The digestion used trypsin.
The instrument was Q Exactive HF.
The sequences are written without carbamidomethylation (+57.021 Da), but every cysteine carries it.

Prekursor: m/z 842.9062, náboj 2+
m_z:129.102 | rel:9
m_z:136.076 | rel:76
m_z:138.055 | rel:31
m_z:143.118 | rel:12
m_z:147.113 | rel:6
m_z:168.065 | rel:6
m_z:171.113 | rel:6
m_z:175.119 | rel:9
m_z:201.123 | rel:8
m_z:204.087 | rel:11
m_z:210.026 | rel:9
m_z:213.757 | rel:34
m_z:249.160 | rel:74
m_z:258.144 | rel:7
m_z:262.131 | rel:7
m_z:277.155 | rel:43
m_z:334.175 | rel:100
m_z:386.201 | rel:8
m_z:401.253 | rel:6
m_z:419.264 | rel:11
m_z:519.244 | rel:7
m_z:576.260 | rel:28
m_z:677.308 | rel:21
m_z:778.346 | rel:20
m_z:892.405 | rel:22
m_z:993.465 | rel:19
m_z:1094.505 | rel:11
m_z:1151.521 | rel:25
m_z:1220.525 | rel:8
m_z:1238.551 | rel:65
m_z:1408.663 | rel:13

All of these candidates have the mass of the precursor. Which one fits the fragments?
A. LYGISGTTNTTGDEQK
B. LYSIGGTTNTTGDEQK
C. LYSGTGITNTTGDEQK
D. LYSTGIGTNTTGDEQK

A (LYGISGTTNTTGDEQK).

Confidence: almost certain, 99%
Fragment assignments: 129.102 -> y1-18, 136.076 -> Imm-Y, 143.118 -> int GI-28, 147.113 -> y1, 171.113 -> int GI, 201.123 -> int IS, 249.160 -> a2, 258.144 -> y2-17, 277.155 -> b2, 334.175 -> b3, 386.201 -> y3-18, 519.244 -> y4, 576.260 -> y5, 677.308 -> y6, 778.346 -> y7, 892.405 -> y8, 993.465 -> y9, 1094.505 -> y10, 1151.521 -> y11, 1220.525 -> y12-18, 1238.551 -> y12, 1408.663 -> y14